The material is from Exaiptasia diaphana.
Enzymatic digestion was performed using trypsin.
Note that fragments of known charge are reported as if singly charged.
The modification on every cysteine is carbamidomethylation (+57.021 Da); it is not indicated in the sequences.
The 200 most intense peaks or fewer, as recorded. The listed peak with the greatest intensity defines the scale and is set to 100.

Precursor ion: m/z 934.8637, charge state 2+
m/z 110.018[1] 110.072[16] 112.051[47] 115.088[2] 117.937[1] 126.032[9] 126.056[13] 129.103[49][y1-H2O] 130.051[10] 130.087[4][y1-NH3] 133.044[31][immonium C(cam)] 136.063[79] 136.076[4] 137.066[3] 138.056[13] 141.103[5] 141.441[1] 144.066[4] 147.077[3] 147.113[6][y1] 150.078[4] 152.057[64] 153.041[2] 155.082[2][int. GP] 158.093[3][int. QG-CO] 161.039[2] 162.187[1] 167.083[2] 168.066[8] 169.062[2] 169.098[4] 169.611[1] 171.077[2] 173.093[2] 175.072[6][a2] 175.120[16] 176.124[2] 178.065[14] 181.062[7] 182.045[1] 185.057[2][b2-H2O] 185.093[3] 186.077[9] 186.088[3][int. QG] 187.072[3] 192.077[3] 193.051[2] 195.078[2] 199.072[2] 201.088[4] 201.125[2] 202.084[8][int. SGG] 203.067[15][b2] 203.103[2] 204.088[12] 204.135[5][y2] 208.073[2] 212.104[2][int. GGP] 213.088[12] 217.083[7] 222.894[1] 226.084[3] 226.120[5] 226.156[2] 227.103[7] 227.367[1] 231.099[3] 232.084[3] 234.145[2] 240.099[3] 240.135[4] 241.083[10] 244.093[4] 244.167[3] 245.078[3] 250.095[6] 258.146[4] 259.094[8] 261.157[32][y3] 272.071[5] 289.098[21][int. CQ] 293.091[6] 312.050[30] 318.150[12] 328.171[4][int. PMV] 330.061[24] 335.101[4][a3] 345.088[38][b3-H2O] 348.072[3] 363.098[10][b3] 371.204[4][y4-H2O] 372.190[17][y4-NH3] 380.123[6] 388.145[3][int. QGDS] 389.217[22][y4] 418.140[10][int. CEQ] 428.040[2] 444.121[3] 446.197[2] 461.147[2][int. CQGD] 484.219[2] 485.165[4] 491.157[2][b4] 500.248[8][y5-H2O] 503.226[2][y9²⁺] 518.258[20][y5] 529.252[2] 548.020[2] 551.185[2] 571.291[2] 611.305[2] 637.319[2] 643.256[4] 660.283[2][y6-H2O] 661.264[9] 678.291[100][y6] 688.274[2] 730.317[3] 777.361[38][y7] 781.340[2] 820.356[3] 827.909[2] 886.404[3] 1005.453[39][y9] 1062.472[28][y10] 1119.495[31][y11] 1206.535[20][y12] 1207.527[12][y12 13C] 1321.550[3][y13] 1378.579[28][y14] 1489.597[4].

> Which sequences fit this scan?
DSCQGDSGGPMVCEQGGK
Match probability: 0.99
Not ruled out: -

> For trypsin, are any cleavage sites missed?
None were missed.